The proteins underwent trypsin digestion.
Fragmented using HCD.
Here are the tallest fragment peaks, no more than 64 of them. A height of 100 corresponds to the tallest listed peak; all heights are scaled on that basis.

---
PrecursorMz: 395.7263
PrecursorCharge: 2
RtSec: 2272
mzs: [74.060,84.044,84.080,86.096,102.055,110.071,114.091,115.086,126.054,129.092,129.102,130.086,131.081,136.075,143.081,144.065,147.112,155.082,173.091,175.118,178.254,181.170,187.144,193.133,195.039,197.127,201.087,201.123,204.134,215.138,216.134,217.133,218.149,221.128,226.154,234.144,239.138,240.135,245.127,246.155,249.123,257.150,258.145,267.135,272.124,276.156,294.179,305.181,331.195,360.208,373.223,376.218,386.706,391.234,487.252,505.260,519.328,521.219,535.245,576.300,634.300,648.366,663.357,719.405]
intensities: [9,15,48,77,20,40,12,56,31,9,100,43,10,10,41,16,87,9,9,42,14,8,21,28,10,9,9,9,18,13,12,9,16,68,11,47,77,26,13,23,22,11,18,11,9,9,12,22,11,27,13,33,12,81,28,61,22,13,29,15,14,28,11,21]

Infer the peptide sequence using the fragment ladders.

Neutral mass 789.438 Da (precursor m/z 395.7263, 2+).

y ladder, read from the C-terminal end, beginning with water plus a proton (19.018):
y1 147.112: +128.094 = K
y2 294.179: +147.067 = F
y3 391.234: +97.055 = P
y4 519.328: +128.094 = K
y5 648.366: +129.038 = E
y6 719.405: +71.039 = A
Last y ion to MH+: 71.04 = A

Series: b; read from: N-terminus; start: a proton (1.007):
b2 143.081: +142.074 = tentatively A + A
b3 272.124: +129.043 = E

The matching sequence is AAEKPFK, which has a calculated mass of 789.438 Da.

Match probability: 99%
Annotation: 147.112: y1; 294.179: y2; 391.234: y3; 519.328: y4; 648.366: y5; 719.405: y6; 360.208: y6++; 143.081: b2; 272.124: b3; 129.102: y1-H2O; 130.086: y1-NH3; 373.223: y3-H2O; 240.135: b5-H2O++; 115.086: a2; 84.044: immonium E-H2O; 84.080: immonium K-NH3; 102.055: immonium E